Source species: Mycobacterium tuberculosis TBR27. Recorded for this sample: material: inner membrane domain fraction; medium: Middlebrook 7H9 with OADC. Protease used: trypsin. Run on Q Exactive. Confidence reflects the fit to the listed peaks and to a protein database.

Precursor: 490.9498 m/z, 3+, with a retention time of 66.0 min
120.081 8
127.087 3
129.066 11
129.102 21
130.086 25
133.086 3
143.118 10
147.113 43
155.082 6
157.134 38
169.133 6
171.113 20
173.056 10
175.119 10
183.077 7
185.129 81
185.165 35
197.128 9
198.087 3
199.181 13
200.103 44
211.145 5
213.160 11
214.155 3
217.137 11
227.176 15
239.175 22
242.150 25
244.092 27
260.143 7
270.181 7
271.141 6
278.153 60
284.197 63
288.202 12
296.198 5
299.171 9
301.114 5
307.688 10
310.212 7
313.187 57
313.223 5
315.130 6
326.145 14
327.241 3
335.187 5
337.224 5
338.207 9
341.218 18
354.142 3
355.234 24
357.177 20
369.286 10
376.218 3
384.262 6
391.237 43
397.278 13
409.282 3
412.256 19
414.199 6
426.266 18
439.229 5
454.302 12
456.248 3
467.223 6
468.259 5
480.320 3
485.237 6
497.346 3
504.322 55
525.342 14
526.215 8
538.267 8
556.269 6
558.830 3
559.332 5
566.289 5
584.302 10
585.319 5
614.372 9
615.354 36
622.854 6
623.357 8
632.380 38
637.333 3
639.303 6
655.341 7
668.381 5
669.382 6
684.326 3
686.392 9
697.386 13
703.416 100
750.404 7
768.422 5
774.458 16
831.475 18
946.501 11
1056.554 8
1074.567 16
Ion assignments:
y_1	147.113
y_2	278.153
y_3	391.237
y_4	504.322
y_5	632.380
y_6	703.416
y_7	774.458
y_8	831.475
y_9	946.501
y_11	1074.567
b_2	185.129
b_3	284.197
b_4	397.278
b_5	454.302
b_6	525.342
b_8	697.386
b_9	768.422
y_1-18	129.102
y_1-17	130.086
y_2-18	260.143
y_5-17	615.354
y_6-17	686.392
y_11-18	1056.554
y_12-18^2	585.319
a_2	157.134
a_4	369.286
a_6	497.346
internal GA	129.066
internal AV-28	143.118
internal AV	171.113
internal DG	173.056
internal VI-28	185.165
internal LL-28	199.181
internal AQ	200.103
internal VI	213.160
internal QL-28	214.155
internal LL	227.176
internal QL	242.150
internal GAD	244.092
internal VIG	270.181
internal AAQ	271.141
internal GADG	301.114
internal AQL	313.187
internal ADGA	315.130
internal AVIG	341.218
internal QLL	355.234
internal IGAD	357.177
internal AQLL	426.266
Plausible peptides:
1. IAVIGADGAAQLLMK - 99%
Monoisotopic mass: 1469.8276 Da | Matched intensity: 77% | Backbone bonds with an ion: 13 of 14 | Source protein: Biotin-dependent long chain acyl-coenzyme A carboxylase beta4 subunit (accD4, O53578) | Position in protein: 433-447 | Organism: Mycobacterium tuberculosis | Observed mass: 1469.828 Da | Order not shown by the fragments: I1-A2